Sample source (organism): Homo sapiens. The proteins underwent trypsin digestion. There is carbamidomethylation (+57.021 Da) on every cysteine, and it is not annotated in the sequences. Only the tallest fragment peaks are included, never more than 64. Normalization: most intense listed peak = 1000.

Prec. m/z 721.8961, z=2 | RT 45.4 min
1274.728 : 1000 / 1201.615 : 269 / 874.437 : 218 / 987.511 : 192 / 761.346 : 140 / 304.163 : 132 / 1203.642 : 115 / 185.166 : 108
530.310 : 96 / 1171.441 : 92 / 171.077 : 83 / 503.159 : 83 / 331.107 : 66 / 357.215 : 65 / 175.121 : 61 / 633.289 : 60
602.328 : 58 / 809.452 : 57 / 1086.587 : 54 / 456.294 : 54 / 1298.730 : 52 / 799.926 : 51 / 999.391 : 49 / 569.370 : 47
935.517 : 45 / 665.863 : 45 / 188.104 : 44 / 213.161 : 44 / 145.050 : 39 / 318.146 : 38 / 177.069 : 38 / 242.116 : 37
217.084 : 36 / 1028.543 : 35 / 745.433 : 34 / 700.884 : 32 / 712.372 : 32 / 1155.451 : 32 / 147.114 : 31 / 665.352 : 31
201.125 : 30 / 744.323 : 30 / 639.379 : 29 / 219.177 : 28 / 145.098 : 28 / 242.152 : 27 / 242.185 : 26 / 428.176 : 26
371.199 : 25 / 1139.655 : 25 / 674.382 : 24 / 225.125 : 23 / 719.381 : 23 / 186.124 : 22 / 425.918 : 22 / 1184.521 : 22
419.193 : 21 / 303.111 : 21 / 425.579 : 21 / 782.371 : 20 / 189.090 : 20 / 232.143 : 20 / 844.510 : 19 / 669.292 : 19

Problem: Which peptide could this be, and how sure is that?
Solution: LKDVLLQVDDER
Confidence: 99%

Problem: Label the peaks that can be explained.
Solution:
1201.615  y10
874.437  y7
987.511  y8
761.346  y6
304.163  y2
357.215  b3
175.121  y1
633.289  y5
1086.587  y9
569.370  b5
665.352  y11++
744.323  y6-NH3
242.185  b2
1139.655  b10
419.193  y3